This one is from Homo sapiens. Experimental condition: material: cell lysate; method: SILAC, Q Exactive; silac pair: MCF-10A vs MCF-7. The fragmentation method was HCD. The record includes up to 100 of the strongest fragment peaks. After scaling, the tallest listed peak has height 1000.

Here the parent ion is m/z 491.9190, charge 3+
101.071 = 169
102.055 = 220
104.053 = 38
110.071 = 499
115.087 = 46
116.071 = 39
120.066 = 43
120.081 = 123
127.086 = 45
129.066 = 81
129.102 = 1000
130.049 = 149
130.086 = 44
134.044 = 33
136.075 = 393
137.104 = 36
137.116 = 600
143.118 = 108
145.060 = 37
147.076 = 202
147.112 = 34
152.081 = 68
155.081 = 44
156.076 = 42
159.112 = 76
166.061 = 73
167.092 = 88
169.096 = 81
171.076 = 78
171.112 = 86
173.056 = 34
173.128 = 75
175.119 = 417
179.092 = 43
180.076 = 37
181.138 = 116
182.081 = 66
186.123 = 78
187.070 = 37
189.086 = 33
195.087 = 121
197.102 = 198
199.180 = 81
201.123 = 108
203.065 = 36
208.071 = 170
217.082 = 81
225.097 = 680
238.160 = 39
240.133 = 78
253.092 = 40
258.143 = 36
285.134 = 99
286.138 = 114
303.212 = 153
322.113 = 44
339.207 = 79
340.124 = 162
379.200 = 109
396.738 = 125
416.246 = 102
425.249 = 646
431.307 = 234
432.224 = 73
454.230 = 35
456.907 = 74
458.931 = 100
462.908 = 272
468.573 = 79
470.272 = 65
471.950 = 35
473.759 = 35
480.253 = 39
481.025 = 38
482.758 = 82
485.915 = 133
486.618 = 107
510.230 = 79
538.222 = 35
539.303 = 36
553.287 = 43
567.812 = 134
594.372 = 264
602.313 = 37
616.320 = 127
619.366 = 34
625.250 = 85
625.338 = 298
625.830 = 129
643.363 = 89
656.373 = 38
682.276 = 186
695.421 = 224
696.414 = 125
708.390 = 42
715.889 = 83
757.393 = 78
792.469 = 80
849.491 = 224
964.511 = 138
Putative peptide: SHDGLDGPTYKKR
Probability correct: 99%
Molecular formula: C63H100N20O21
Theoretical neutral mass: 1472.7372 Da
Matched intensity: 49%
Cleavages seen: 12 of 12
From protein: Proteasome activator complex subunit 3 (PSME3, P61289)
Taxon: Homo sapiens
Stretches of unproven order: none
Identified fragments: Imm-H at 110.071; internal-GP-CO at 127.086; Imm-Y at 136.075; internal-GL-CO at 143.118; internal-DG-CO at 145.060; internal-GP at 155.081; internal-GL at 171.112; internal-DG at 173.056; y1 at 175.119; a2 at 197.102; b2 at 225.097; internal-HD at 253.092; internal-DGL at 286.138; y2 at 303.212; b3-H2O at 322.113; y5-H2O(2+) at 339.207; b3 at 340.124; y6(2+) at 396.738; y7-H2O(2+) at 416.246; y7(2+) at 425.249; y3 at 431.307; y12(3+) at 462.908; y8-H2O(2+) at 473.759; y8(2+) at 482.758; parent-H2O(3+) at 485.915; b5 at 510.230; y9(2+) at 539.303; y10(2+) at 567.812; y4 at 594.372; y11-H2O(2+) at 616.320; b6 at 625.250; b7 at 682.276; y5 at 695.421; y6 at 792.469; y7 at 849.491; y8 at 964.511